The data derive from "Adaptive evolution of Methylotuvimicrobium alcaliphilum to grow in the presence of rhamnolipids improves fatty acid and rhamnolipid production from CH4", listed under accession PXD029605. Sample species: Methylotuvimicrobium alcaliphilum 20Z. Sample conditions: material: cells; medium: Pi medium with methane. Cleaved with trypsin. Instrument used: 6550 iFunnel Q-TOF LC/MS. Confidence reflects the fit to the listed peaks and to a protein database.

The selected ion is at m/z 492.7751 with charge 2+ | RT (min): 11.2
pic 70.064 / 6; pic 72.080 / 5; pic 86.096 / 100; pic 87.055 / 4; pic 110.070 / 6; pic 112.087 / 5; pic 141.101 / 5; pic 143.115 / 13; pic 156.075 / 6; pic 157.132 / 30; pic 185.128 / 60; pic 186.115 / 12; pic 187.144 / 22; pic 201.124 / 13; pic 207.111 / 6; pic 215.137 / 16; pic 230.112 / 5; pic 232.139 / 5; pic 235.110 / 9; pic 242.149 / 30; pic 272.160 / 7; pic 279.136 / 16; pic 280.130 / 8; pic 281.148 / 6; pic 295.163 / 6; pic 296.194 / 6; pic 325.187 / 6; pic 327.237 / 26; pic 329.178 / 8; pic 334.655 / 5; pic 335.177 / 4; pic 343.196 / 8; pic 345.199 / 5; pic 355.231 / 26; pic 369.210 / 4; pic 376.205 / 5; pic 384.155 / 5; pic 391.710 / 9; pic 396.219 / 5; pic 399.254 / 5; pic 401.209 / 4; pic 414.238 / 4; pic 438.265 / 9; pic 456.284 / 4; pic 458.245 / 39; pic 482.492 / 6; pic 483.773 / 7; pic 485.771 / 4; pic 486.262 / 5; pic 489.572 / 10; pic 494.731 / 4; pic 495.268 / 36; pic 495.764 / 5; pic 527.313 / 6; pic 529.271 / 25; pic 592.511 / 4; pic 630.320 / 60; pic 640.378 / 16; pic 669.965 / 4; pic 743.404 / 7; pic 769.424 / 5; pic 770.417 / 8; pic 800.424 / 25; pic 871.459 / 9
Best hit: IAGLTAPEGR
Est. probability: 0.99
Alternatives: nothing close
Chemical formula: C42H73N13O14
Calculated monoisotopic mass: 983.5400 Da
Error: -4.4 ppm
Share of listed intensity explained: 60%
Protein: Succinate--CoA ligase [ADP-forming] subunit alpha (mtkB, G4T3S4)
Position in protein: 238-247
Taxon: Methylotuvimicrobium alcaliphilum
Precursor neutral mass: 983.536 Da
Peptide ends: one end was not made by the enzyme
Fragment ions: 232.139 y2 +GR | 529.271 y5 +APE | 630.320 y6 +T | 743.404 y7 +L | 800.424 y8 +G | 871.459 y9 +A | 185.128 b2 +IA | 242.149 b3 +G | 355.231 b4 +L | 456.284 b5 +T | 527.313 b6 +A | 391.710 y8-H2O++ | 438.265 b5-H2O | 157.132 a2 | 327.237 a4 | 483.773 p-H2O++ | 187.144 int. LT-CO | 215.137 int. LT | 272.160 int. GLT | 343.196 int. AGLT | 70.064 P immonium | 86.096 L/I immonium | 112.087 R-NH3 immonium